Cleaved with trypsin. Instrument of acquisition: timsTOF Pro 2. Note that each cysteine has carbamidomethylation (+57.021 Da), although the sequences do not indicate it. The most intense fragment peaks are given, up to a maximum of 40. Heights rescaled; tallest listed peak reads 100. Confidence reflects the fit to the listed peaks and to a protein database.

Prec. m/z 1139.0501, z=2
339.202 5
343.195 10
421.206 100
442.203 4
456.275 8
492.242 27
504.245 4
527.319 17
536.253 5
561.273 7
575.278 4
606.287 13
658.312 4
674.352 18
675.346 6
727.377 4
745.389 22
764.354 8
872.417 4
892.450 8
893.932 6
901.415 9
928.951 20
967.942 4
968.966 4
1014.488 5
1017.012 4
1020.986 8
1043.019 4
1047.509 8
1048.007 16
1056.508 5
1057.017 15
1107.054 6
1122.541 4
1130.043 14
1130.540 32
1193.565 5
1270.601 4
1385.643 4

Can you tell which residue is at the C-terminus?
Residue: phenylalanine (F).

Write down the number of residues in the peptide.
23 residues in total.

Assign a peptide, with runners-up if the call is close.
1. VATAIAM[Oxidation]AFDNAALHGTNAPSAF [very high]

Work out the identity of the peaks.
y_4 at 421.206; y_5 at 492.242; y_6 at 606.287; y_8 at 764.354; y_9 at 901.415; y_10 at 1014.488; y_13 at 1270.601; y_14 at 1385.643; y_19^2+ at 967.942; b_4 at 343.195; b_5 at 456.275; b_6 at 527.319; b_7 at 674.352; b_8 at 745.389; b_9 at 892.450; b_19^2+ at 928.951; b_21^2+ at 1020.986; b_22^2+ at 1056.508; b_8-H2O at 727.377; b_20-NH3^2+ at 968.966; b_22-H2O^2+ at 1047.509; b_22-NH3^2+ at 1048.007; precursor-CH4SO^2+ at 1107.054; precursor-H2O^2+ at 1130.043; precursor-NH3^2+ at 1130.540

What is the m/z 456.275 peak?
Ion b_5 is the peak at m/z 456.275: the first 5 residues (VATAI), charge 1+.